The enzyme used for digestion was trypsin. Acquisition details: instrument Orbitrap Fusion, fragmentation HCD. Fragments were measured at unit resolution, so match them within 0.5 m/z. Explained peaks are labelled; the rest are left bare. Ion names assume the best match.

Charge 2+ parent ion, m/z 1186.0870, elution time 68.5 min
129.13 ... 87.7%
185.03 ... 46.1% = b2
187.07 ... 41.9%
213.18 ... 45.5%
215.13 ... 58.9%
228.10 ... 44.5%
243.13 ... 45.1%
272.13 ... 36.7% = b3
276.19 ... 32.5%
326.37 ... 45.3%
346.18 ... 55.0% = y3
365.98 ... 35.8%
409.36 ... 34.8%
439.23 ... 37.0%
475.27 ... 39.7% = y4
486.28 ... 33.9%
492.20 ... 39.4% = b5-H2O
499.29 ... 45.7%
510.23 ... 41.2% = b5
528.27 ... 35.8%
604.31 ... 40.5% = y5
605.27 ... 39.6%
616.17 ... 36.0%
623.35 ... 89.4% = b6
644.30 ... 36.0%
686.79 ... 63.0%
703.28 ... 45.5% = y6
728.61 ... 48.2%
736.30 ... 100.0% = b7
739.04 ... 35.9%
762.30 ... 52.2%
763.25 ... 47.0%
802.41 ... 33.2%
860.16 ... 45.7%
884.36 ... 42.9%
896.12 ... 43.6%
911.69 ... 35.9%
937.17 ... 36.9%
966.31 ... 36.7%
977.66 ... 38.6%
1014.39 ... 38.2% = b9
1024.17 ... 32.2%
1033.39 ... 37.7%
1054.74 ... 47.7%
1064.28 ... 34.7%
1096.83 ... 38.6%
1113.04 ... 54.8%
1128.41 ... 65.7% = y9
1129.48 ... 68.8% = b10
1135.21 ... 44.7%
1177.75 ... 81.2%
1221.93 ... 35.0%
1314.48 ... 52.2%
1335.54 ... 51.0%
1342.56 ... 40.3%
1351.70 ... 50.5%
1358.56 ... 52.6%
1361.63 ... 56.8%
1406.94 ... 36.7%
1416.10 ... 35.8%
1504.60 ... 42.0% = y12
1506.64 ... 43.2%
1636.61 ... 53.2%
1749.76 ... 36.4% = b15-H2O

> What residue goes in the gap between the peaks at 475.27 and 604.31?
With a residue mass of 129.04, glutamate (E) matches the gap of 129.04.

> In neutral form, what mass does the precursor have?
With 1.00728 as the proton mass, (m/z − 1.00728) × 2 = 2370.159 Da.

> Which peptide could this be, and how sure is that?
ALSHTLLMFDNFYDVEEKAK - 99%

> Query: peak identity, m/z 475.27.
What appears at m/z 475.27 is y4, namely the last 4 residues (EKAK), charge 1+.